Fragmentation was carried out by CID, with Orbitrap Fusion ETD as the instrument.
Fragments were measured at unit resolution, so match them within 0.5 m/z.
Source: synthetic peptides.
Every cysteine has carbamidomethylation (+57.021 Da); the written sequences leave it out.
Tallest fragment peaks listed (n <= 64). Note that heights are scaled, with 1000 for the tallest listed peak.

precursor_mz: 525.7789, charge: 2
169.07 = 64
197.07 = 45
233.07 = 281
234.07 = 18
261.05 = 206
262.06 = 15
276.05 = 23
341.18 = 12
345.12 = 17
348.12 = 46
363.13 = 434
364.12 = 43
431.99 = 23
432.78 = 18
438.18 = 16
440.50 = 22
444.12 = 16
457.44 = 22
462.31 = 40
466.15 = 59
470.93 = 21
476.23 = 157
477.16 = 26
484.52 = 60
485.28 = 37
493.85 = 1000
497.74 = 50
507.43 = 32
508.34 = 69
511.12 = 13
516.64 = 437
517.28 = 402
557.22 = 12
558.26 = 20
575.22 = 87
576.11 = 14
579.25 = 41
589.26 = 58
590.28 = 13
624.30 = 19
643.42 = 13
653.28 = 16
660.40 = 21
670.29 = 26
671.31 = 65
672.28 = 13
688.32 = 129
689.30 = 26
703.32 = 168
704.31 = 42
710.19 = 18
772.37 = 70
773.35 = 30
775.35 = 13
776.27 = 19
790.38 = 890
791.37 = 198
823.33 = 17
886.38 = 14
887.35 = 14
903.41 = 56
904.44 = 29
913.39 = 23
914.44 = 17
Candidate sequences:
1. M[Oxidation]LSNLISEK [50%]
2. M[Oxidation]LSNILSEK [50%]
I/L variants: identical fragment masses.
Observed mass: 1049.543 Da
Assignments, taking the likeliest candidate:
169.07 = 64 "none"
197.07 = 45 "none"
233.07 = 281 "a2"
234.07 = 18 "none"
261.05 = 206 "b2"
262.06 = 15 "none"
276.05 = 23 "y2"
341.18 = 12 "none"
345.12 = 17 "none"
348.12 = 46 "b3"
363.13 = 434 "y3"
364.12 = 43 "y3 M+1"
431.99 = 23 "none"
432.78 = 18 "none"
438.18 = 16 "none"
440.50 = 22 "none"
444.12 = 16 "none"
457.44 = 22 "none"
462.31 = 40 "none"
466.15 = 59 "none"
470.93 = 21 "none"
476.23 = 157 "y4"
477.16 = 26 "y4 M+1"
484.52 = 60 "none"
485.28 = 37 "none"
493.85 = 1000 "none"
497.74 = 50 "none"
507.43 = 32 "none"
508.34 = 69 "none"
511.12 = 13 "none"
516.64 = 437 "precursor-H2O++"
517.28 = 402 "none"
557.22 = 12 "none"
558.26 = 20 "b5-NH3"
575.22 = 87 "b5"
576.11 = 14 "b5 M+1"
579.25 = 41 "none"
589.26 = 58 "y5"
590.28 = 13 "y5 M+1"
624.30 = 19 "none"
643.42 = 13 "none"
653.28 = 16 "none"
660.40 = 21 "a6"
670.29 = 26 "b6-H2O"
671.31 = 65 "b6-NH3"
672.28 = 13 "b6-NH3 M+1"
688.32 = 129 "b6"
689.30 = 26 "b6 M+1"
703.32 = 168 "y6"
704.31 = 42 "y6 M+1"
710.19 = 18 "none"
772.37 = 70 "y7-H2O"
773.35 = 30 "none"
775.35 = 13 "b7"
776.27 = 19 "none"
790.38 = 890 "y7"
791.37 = 198 "y7 M+1"
823.33 = 17 "none"
886.38 = 14 "none"
887.35 = 14 "none"
903.41 = 56 "y8"
904.44 = 29 "b8"
913.39 = 23 "none"
914.44 = 17 "none"